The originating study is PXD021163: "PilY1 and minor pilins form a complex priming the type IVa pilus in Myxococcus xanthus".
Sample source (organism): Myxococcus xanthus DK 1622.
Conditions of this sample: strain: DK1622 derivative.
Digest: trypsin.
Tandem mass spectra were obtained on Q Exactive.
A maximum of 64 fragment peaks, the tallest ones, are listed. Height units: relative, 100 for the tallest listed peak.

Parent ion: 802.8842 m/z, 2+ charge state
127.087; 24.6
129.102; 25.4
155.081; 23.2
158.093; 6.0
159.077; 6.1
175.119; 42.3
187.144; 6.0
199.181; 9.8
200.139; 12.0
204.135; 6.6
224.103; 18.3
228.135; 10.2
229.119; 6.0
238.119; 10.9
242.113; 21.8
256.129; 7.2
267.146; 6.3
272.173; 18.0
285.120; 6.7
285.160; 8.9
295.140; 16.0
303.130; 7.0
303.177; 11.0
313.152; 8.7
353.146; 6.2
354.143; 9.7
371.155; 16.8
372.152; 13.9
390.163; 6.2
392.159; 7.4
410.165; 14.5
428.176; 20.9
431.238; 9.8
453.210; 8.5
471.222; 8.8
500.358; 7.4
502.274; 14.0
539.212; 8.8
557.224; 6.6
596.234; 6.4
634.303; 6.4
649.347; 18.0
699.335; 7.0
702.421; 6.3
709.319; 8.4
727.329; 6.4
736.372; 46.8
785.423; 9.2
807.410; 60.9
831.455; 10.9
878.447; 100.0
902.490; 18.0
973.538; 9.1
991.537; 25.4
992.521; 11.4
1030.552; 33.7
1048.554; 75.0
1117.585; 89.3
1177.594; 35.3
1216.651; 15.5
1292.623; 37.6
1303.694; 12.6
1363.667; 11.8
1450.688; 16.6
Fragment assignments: 127.087 -> a2 | 155.081 -> b2 | 158.093 -> y1-17 | 159.077 -> SA internal | 175.119 -> y1 | 224.103 -> b3-18 | 238.119 -> PSA-18 internal | 242.113 -> b3 | 256.129 -> PSA internal | 295.140 -> b4-18 | 303.177 -> y2 | 313.152 -> b4 | 371.155 -> PSAD internal | 410.165 -> b5-18 | 428.176 -> b5 | 431.238 -> y3 | 502.274 -> y4 | 539.212 -> b6-18 | 557.224 -> b6 | 596.234 -> b7-18 | 649.347 -> y5 | 699.335 -> a8 | 709.319 -> b8-18 | 727.329 -> b8 | 736.372 -> y6 | 807.410 -> y7 | 878.447 -> y8 | 973.538 -> y9-18 | 991.537 -> y9 | 1030.552 -> y10-18 | 1048.554 -> y10 | 1177.594 -> y11 | 1292.623 -> y12 | 1363.667 -> y13 | 1450.688 -> y14
Best candidate: GPSADEGLAASFAQQR
Estimated confidence: confident, 99%
PTMs: none
Elemental formula: C67H105N21O25
Explained intensity: 68%
Bonds covered: 14 of 15
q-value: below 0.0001
Protein match: Non-ribosomal peptide synthetase/polyketide synthase (MXAN_3779, Q1D5W2)
Residues: 2168-2183
Protein's organism: Myxococcus xanthus
Observed mass: 1603.754 Da